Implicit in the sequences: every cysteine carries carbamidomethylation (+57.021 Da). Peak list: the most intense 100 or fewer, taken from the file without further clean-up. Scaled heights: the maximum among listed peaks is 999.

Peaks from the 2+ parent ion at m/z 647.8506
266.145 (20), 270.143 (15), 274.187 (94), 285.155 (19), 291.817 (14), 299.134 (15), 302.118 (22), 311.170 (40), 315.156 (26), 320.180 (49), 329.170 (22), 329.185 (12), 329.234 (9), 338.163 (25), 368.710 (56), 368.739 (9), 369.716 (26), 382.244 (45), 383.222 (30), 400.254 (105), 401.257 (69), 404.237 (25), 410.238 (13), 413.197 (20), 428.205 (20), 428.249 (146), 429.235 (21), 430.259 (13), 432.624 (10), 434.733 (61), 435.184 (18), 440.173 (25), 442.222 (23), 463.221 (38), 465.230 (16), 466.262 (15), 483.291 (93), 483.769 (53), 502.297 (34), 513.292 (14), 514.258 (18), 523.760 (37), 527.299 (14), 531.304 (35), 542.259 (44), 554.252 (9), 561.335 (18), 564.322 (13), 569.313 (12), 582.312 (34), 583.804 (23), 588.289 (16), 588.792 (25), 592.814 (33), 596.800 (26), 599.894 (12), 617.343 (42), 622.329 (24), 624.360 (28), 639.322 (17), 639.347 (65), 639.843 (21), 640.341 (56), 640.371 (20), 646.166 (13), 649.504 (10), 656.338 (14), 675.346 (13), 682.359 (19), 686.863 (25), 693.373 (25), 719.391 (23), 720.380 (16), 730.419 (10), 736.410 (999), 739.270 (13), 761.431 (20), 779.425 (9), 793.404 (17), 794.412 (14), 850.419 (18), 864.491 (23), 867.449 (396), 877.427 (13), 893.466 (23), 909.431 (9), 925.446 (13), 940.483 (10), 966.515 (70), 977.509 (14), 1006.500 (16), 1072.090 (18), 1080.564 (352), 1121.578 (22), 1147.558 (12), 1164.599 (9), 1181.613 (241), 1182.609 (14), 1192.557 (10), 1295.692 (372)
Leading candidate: LTNVMPHVEVR, probability 99%
Elemental formula: C56H95N17O16S
Precursor error: +0.2 ppm
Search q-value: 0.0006
Protein: Small ribosomal subunit protein uS7 (rpsG, A5FMY4)
Position in protein: 68-78
Organism: Flavobacterium johnsoniae
Measured neutral mass: 1293.687 Da
Peptide ends: one end was not made by the enzyme
Fragment annotation:
- 274.187: y2
- 311.170: b3-18
- 320.180: y5(2+)
- 329.185: b3
- 368.710: y6(2+)
- 400.254: a4
- 410.238: b4-18
- 428.249: b4
- 465.230: int. VMPH
- 483.769: y8(2+)
- 502.297: y4
- 542.259: b5-17
- 582.312: y10-18(2+)
- 622.329: y5-17
- 639.322: b6-17
- 639.347: y5
- 656.338: b6
- 719.391: y6-17
- 736.410: y6
- 793.404: b7
- 794.412: b7+i
- 850.419: y7-17
- 867.449: y7
- 966.515: y8
- 1080.564: y9
- 1164.599: y10-17
- 1181.613: y10
- 1182.609: y10+i

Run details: Taxonomy: Flavobacterium johnsoniae. Proteolysis was carried out with trypsin. Measured on timsTOF Pro.